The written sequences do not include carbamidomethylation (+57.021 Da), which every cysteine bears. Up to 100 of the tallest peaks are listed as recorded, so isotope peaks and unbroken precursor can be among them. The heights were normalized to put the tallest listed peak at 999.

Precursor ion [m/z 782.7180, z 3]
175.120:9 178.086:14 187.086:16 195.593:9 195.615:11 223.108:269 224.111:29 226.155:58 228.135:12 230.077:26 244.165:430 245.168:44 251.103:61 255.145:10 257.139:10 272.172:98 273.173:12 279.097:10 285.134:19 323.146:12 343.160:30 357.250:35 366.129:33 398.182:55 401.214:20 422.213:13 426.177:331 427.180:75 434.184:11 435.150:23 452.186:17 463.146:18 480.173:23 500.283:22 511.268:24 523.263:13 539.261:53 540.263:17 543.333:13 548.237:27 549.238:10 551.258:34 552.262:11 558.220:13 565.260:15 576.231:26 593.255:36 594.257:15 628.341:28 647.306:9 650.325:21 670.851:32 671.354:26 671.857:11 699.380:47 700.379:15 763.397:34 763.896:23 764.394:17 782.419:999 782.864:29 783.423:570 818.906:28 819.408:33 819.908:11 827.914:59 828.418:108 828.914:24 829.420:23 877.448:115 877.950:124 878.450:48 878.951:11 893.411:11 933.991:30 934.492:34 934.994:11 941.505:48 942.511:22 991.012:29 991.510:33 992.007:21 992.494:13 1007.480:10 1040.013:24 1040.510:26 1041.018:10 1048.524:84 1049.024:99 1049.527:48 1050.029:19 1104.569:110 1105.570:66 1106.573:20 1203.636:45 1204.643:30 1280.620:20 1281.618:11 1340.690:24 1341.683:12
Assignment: SYDNLVEGQHVYLEAQVEPR, probability 0.99
Modifications: none
Formula: C103H156N28O35
Matched intensity: 44%
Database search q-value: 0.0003
Protein match: Titin (PSYICH_LOCUS13344, A0A9P0D1M7)
Measured neutral mass: 2345.132 Da
Order taken from the database: S1-Y2, G8-Q9
Peak annotations: y1+ 175.120; a2+ 223.108; a2+ iso1 224.111; internal NL 228.135; internal DN 230.077; b2+ 251.103; y2-NH3+ 255.145; y2+ 272.172; y2+ iso1 273.173; internal YD 279.097; internal GQH 323.146; internal DNL 343.160; b3+ 366.129; y3+ 401.214; internal GQHV 422.213; internal EGQH 452.186; b4-NH3+ 463.146; b4+ 480.173; y4+ 500.283; a5+ 565.260; b5-NH3+ 576.231; b5+ 593.255; b5+ iso1 594.257; y5+ 628.341; y11++ 670.851; y11++ iso1 671.354; y11++ iso2 671.857; y6+ 699.380; y6+ iso1 700.379; y13++ 763.397; y13++ iso1 763.896; y13++ iso2 764.394; y14-H2O++ 818.906; y14-H2O++ iso1 819.408; y14-H2O++ iso2 819.908; y14++ 827.914; y7+ 828.418; y7+ iso1 829.420; y15++ 877.448; y15++ iso1 877.950; y15++ iso2 878.450; y15++ iso3 878.951; y16++ 933.991; y16++ iso1 934.492; y16++ iso2 934.994; y8+ 941.505; y8+ iso1 942.511; y17++ 991.012; y17++ iso1 991.510; y17++ iso2 992.007; y18-NH3++ 1040.013; y18-NH3++ iso1 1040.510; y18-NH3++ iso2 1041.018; y18++ 1048.524; y18++ iso1 1049.024; y18++ iso2 1049.527; y18++ iso3 1050.029; y9+ 1104.569; y9+ iso1 1105.570; y9+ iso2 1106.573; y10+ 1203.636; y10+ iso1 1204.643; y11+ 1340.690; y11+ iso1 1341.683

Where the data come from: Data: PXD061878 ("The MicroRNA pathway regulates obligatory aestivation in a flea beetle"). The sample is from Psylliodes chrysocephalus. The sample: material: whole body, adult females (pool of 4). The protease here was trypsin. Instrument = Q Exactive; fragmentation = HCD.